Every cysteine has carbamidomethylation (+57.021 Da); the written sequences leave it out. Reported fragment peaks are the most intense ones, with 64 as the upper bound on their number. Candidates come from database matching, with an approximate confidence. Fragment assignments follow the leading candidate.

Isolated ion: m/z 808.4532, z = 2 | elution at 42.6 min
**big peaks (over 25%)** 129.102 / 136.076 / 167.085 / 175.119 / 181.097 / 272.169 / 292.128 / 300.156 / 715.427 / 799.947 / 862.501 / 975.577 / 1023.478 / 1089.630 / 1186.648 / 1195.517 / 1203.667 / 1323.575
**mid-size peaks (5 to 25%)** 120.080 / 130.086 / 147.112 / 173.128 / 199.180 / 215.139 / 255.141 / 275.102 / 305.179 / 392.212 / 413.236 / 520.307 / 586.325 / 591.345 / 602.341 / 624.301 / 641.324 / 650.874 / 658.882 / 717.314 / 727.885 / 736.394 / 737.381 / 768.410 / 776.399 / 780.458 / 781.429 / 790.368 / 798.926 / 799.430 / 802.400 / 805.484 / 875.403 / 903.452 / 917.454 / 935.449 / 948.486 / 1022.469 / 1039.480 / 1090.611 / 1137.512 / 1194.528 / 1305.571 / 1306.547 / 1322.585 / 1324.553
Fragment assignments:
147.112	y1
305.179	y3
392.212	y4
520.307	y5
591.345	y6
805.484	y8
862.501	y9
975.577	y10
1089.630	y11
1203.667	y12
602.341	y12 2+
658.882	y13 2+
715.427	y14 2+
300.156	b3
413.236	b4
641.324	b6
129.102	y1-H2O
130.086	y1-NH3
1186.648	y12-NH3
624.301	b6-NH3
736.394	b7-H2O
737.381	b7-NH3
799.947	precursor-NH3 2+
215.139	TI internal
Sequences that fit: {"ADLINNLGTIAKSGTK": "99%"}
Chemical formula: C69H122N20O24
Theoretical neutral mass: 1614.8941 Da
Mass error: -1.4 ppm
Explained intensity: 46%
Backbone bonds with an ion: 12 of 15
Precursor neutral mass: 1614.892 Da

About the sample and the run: Material from Homo sapiens was analysed. The sample was digested using trypsin. The instrument in this experiment was Orbitrap Fusion Lumos; ions were fragmented by HCD.